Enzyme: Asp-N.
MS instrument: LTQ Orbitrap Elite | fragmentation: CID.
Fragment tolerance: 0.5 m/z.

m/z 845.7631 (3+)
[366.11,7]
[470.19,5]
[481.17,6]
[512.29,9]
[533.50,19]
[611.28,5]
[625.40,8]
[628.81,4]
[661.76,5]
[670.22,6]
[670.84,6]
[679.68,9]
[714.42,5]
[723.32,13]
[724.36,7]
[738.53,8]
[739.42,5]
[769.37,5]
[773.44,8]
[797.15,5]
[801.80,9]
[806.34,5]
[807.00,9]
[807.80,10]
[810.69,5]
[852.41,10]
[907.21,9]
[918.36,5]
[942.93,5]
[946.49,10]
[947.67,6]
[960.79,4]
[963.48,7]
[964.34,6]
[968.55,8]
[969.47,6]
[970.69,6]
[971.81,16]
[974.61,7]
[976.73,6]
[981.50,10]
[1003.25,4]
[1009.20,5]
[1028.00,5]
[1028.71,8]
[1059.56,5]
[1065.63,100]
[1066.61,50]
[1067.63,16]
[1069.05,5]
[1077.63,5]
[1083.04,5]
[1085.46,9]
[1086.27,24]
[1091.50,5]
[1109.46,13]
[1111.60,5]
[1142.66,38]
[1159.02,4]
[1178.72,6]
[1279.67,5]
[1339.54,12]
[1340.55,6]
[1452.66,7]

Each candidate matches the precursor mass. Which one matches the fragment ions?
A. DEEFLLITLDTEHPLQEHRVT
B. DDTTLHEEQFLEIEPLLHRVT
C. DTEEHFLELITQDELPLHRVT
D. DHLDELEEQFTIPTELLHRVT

Option D: DHLDELEEQFTIPTELLHRVT. Match counts for b and y ions: 4 for A, 7 for B, 5 for C and 21 for D.

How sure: high
Assigned peaks:
366.11  b3
481.17  b4
512.29  y4
533.50  y9++
625.40  y5
628.81  b10++
679.68  b11++ or y17-H2O+++
723.32  b6
724.36  b6 iso1
738.53  y6
739.42  y6 iso1
807.80  y20+++
852.41  b7
907.21  y15++
968.55  y8
969.47  y8 iso1
981.50  b8
1028.00  y17++
1065.63  y9
1066.61  y9 iso1
1085.46  y18++
1091.50  b9-H2O
1109.46  b9
1159.02  b19++
1178.72  y10
1279.67  y11
1339.54  b11-H2O
1452.66  b12-H2O